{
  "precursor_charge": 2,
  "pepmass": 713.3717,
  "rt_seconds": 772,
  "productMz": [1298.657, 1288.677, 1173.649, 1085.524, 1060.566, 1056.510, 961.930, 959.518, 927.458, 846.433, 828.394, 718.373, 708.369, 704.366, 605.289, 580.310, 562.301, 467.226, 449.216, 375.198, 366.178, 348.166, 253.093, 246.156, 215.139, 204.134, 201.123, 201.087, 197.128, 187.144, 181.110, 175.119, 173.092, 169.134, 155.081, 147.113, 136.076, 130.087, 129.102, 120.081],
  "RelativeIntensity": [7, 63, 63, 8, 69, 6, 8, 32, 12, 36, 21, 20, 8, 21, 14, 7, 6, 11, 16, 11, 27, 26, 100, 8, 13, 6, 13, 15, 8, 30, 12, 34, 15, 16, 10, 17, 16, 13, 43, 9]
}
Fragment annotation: b2 (253.093), y9 (1060.566), y11 (1288.677), y10 (1173.649), y7 (846.433), y1 (175.119), y8 (959.518), IT-CO internal (187.144), b3 (366.178), b3-H2O (348.166), precursor-H2O++ (704.366), y6 (718.373), b4-H2O (449.216), EA internal (201.087), EA-CO internal (173.092), y5 (605.289), IT internal (215.139), y3 (375.198), b4 (467.226), b6 (708.369), IT-H2O internal (197.128), b5 (580.310), b5-H2O (562.301)
Best hit: HDITLQLTEAER (99%)
Mods: none; Molecular formula: C60H100N18O22; Theoretical neutral mass: 1424.7260 Da; Precursor error: +2.0 ppm; Explained intensity: 74%; Bonds covered: 9 of 11; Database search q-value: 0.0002

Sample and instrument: Recorded for this sample: strain: H9c2. The protease used was trypsin. Dissociation method: HCD.